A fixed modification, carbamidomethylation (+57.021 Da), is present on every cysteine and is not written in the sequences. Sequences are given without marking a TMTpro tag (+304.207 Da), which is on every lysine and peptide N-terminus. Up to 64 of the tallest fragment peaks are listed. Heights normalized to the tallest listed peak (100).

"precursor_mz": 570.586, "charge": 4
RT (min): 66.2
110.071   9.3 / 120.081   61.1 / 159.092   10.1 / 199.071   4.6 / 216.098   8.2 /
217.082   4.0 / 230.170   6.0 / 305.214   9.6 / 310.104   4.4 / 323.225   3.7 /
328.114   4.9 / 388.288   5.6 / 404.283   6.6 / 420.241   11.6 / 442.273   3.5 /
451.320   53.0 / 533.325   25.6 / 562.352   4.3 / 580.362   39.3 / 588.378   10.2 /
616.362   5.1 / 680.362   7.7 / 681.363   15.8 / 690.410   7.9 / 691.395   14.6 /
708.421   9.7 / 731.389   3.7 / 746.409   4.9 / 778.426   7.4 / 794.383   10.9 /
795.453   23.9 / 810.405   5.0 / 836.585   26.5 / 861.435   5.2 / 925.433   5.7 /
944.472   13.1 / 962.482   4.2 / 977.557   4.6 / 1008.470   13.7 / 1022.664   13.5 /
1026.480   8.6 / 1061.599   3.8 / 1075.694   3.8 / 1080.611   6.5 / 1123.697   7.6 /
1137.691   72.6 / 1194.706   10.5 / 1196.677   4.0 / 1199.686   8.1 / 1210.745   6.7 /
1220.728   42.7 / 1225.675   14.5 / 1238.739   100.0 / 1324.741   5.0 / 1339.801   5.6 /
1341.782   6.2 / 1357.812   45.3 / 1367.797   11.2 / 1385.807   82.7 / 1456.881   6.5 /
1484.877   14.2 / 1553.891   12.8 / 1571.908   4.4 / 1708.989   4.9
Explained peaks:
451.320,y_1 +K
580.362,y_2 +E
708.421,y_3 +Q
795.453,y_4 +S
404.283,b_1 +V
836.585,b_2 +K
1022.664,b_3 +W
1137.691,b_4 +D
1238.739,b_5 +T
1385.807,b_6 +F
1484.877,b_7 +V
1571.908,b_8 +S
562.352,y_2-18
690.410,y_3-18
691.395,y_3-17
778.426,y_4-17
1220.728,b_5-18
1367.797,b_6-18
1553.891,b_8-18
1210.745,a_5
1357.812,a_6
1456.881,a_7
199.071,DT-18 internal
216.098,SQ internal
217.082,DT internal
120.081,imm(F)
159.092,imm(W)
305.214,whole tag
Top hit: VKWDTFVSQEK, probability 99%
PTMs: only the fixed ones; Chemical formula: C87[13C]21H170N18[15N]6O28; Calculated mass: 2278.3143 Da; Intensity explained: 72%; Bonds covered: 10 of 10; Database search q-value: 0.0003; Protein: Adenylate kinase 5 (Ak5, A0A8I6GL77); Species: Rattus norvegicus

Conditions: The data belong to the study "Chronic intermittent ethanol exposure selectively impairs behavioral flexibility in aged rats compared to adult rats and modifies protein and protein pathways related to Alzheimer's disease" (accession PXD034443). The sample was obtained from Rattus norvegicus. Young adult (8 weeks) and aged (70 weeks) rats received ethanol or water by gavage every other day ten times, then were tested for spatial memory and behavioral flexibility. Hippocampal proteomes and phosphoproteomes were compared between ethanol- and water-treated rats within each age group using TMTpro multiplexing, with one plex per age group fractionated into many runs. Sample details: material: hippocampus; time: aged (70 weeks old at start); tmt mix: ethanol gavage and water gavage rats; fraction: 15. Peptides were produced with trypsin as the protease. The peptides were measured on Q Exactive HF.